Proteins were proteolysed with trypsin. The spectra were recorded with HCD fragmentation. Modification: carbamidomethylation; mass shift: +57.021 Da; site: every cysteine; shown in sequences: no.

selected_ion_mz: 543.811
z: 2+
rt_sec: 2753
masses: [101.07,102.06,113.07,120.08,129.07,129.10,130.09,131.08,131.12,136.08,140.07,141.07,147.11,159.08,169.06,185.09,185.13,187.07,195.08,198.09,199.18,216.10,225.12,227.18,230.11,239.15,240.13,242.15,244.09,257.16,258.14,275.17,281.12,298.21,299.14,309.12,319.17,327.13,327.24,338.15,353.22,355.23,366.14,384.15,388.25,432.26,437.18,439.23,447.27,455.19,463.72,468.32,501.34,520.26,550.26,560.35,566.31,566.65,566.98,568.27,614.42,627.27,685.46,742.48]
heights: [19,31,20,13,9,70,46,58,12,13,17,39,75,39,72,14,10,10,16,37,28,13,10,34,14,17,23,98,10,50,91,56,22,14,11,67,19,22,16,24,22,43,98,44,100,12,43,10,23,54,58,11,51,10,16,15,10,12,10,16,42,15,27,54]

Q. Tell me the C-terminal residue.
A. That is lysine (K).

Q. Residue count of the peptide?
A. Its length is 11 residues.

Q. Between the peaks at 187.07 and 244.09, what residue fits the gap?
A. Gap: 57.02 | Match: glycine (G) | Residue mass: 57.02

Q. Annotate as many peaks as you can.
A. y3 (388.25), LQ internal (242.15), y2-NH3 (258.14), y1 (147.11), b2-H2O (169.06), y1-H2O (129.10), y2 (275.17), y7 (742.48), b6-H2O (455.19), y4 (501.34), y2-H2O (257.16), y1-NH3 (130.09), b5-H2O (384.15), ILQ internal (355.23), y5 (614.42), a2 (159.08), LI internal (227.18), a1 (102.06), LI-CO internal (199.18), y6 (685.46), b4-H2O (327.13), imm Q (101.07), b7-H2O (568.27), ALI internal (298.21), TGA internal (230.11), a3 (216.10), LILQ internal (468.32), b2 (187.07), AL internal (185.13), b3 (244.09), GA internal (129.07)

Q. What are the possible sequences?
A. EGGTGALILQK (prob. 0.99)

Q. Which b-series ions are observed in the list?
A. b2 and b3.

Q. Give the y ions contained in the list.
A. y1, y2, y3, y4, y5, y6 and y7.